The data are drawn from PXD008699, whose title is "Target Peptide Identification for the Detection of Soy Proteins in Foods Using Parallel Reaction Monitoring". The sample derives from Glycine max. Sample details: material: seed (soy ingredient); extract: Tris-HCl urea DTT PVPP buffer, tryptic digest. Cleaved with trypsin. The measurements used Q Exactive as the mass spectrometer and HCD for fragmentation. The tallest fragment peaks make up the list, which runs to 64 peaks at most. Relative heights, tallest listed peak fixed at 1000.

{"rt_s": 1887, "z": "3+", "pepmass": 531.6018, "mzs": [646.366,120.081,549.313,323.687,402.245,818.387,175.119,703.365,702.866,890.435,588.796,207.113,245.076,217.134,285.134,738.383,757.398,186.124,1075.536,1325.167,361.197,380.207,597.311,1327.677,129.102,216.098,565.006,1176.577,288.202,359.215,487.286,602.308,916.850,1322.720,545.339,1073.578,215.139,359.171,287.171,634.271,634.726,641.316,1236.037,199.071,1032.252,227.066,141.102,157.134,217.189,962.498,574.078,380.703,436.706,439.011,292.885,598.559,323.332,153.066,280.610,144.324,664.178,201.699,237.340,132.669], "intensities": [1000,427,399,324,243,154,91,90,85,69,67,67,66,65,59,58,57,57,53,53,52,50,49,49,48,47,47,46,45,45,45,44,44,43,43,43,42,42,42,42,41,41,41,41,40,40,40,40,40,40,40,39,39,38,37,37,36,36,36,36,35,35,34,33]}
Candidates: {"[Carbamidomethyl]-KTISSEDEPFNLR": "50%", "K[Carbamidomethyl]TISSEDEPFNLR": "40%"}
The doubt is over which residue is modified.
Measured neutral mass: 1591.784 Da
Annotated peaks for the first candidate: 175.119: y1 | 288.202: y2 | 402.245: y3 | 549.313: y4 | 646.366: y5 | 323.687: y5^2 | 890.435: y7 | 186.124: b1 | 287.171: b2 | 487.286: b4 | 703.365: b6 | 818.387: b7 | 757.398: y6-18 | 215.139: internal TI | 227.066: internal ED-18 | 245.076: internal ED | 359.171: internal PFN | 120.081: Imm-F